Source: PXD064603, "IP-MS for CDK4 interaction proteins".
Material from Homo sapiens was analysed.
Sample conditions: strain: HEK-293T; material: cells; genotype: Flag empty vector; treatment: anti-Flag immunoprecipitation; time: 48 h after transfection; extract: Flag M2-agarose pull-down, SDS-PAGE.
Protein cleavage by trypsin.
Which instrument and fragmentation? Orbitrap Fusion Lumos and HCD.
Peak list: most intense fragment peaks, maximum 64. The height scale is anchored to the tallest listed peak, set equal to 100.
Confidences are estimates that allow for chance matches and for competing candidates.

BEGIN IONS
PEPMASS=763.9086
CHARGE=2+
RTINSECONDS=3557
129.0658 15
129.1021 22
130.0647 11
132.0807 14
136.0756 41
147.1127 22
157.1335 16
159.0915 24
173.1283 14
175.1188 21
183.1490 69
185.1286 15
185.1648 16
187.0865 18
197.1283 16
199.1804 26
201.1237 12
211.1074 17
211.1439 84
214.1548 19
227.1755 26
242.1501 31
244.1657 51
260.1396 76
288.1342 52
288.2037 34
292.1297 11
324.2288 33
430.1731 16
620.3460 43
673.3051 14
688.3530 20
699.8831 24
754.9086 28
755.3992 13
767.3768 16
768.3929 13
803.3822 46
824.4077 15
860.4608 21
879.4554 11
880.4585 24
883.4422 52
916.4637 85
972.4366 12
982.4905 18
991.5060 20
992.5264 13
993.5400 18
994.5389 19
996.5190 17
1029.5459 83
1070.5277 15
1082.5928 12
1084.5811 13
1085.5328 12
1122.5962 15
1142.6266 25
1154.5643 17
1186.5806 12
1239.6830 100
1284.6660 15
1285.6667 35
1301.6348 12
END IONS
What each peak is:
147.1127  y1
244.1657  y2
688.3530  y6
803.3822  y7
916.4637  y8
1029.5459  y9
1142.6266  y10
1239.6830  y11
620.3460  y11++
288.1342  b2
129.1021  y1-H2O
260.1396  a2
754.9086  precursor-H2O++
755.3992  precursor-NH3++
324.2288  internal PLI
159.0915  Imm-W
Top candidate: TWPLILDTDDLPK, firm
Formula: C71H111N15O22; Precursor error: -0.1 ppm; Matched intensity: 42%; Bond coverage: 8 of 12; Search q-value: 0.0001; Protein: Disco-interacting protein 2 homolog C (DIP2C, Q9Y2E4); Protein positions: 1107-1119; Species: Homo sapiens; Observed mass: 1525.803 Da; Order taken from the database: T1-W2, T8-L11